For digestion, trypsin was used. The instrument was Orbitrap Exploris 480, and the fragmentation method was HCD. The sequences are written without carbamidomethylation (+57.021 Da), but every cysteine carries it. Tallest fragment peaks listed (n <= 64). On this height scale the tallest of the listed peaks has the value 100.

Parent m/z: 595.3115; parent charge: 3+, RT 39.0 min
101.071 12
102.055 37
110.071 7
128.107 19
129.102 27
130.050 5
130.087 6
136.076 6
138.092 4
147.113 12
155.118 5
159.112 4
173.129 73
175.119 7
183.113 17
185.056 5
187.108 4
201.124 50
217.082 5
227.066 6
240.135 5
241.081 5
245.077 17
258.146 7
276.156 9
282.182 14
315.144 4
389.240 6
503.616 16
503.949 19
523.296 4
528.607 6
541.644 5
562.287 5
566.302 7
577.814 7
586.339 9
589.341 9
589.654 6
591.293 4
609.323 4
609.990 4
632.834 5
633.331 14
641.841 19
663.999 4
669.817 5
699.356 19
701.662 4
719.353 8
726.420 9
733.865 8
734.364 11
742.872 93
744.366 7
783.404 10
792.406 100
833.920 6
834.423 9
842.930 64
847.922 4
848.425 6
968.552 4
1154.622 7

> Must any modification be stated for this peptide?
No, nothing to report.

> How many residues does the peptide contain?
Length: 16 residues.

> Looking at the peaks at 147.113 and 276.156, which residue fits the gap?
The gap is 129.043, which matches glutamate (E), residue mass 129.043.

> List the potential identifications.
1) VTVSDQGENKHSLLEK [secure, 99%]

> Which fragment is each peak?
792.406,y14²⁺
742.872,y13²⁺
173.129,a2
842.930,y15²⁺
201.124,b2
102.055,imm E
129.102,y1-H2O
641.841,y11²⁺
699.356,y12²⁺
183.113,b2-H2O
282.182,b3-H2O
633.331,y11-NH3²⁺
147.113,y1
101.071,imm Q
734.364,y13-NH3²⁺
783.404,y14-H2O²⁺
726.420,y6
276.156,y2
834.423,y15-NH3²⁺
733.865,y13-H2O²⁺
577.814,y10²⁺
1154.622,y10
258.146,y2-H2O
110.071,imm H
389.240,y3
528.607,y14³⁺
130.087,y1-NH3
833.920,y15-H2O²⁺
632.834,y11-H2O²⁺
562.287,y15³⁺
968.552,y8
187.108,internal VS
159.112,internal VS-CO